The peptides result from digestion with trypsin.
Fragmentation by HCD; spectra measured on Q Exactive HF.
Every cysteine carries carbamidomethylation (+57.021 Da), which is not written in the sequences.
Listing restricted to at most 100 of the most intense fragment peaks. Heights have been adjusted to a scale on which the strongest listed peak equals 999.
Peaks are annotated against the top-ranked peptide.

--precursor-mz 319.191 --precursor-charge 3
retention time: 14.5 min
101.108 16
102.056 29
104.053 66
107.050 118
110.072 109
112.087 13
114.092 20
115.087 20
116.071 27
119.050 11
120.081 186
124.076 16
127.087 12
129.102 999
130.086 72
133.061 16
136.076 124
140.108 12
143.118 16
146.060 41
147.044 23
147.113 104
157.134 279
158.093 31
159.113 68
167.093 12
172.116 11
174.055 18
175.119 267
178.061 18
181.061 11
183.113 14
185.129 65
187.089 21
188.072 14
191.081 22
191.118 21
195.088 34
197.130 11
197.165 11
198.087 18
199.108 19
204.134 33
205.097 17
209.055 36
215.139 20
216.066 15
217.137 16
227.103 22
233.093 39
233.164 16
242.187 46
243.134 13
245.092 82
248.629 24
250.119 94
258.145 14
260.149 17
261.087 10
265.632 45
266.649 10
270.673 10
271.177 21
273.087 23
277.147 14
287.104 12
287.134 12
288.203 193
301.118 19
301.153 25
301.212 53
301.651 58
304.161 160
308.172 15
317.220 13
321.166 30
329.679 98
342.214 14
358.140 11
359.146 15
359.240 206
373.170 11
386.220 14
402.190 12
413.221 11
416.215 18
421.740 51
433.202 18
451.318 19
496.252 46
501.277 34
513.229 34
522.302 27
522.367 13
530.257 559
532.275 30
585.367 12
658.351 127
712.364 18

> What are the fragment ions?
101.108 = imm K, 102.056 = imm E, 112.087 = imm R-NH3, 157.134 = a2, 158.093 = y1-NH3, 175.119 = y1, 185.129 = b2, 265.632 = y4++, 287.134 = y2-NH3, 304.161 = y2, 321.166 = y5-NH3++, 329.679 = y5++, 386.220 = y6++, 421.740 = y7++, 433.202 = y3, 513.229 = y4-NH3, 530.257 = y4, 658.351 = y5

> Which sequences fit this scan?
IALKPEER
Estimated confidence: 0.99

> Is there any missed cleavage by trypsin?
No missed sites.